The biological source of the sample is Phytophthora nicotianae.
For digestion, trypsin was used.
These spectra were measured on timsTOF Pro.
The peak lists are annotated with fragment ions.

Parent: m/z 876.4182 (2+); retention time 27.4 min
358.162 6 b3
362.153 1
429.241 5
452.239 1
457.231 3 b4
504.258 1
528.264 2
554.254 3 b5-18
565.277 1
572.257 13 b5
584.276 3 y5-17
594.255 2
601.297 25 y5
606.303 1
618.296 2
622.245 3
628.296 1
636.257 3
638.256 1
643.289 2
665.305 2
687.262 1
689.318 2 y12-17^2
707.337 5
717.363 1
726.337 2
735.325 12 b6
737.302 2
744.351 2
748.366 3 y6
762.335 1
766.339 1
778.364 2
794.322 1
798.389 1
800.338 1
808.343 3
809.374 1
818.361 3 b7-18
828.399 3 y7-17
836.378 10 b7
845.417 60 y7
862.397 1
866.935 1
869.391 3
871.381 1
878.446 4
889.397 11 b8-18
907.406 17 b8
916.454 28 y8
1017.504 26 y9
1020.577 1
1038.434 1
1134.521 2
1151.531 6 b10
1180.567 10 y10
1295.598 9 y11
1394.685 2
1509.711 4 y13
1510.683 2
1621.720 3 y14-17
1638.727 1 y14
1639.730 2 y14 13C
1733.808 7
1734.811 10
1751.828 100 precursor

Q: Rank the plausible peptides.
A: LEDVDYTAPFPNENK (prob. 99%)

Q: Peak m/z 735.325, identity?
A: The peak at m/z 735.325 is assigned to b6, which represents the first 6 residues (LEDVDY), charge 1+.

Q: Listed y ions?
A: y5, y6, y7, y8, y9, y10, y11, y13 and y14.

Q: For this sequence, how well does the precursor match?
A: From the calculated m/z, 876.4098, an error of +9.6 ppm follows.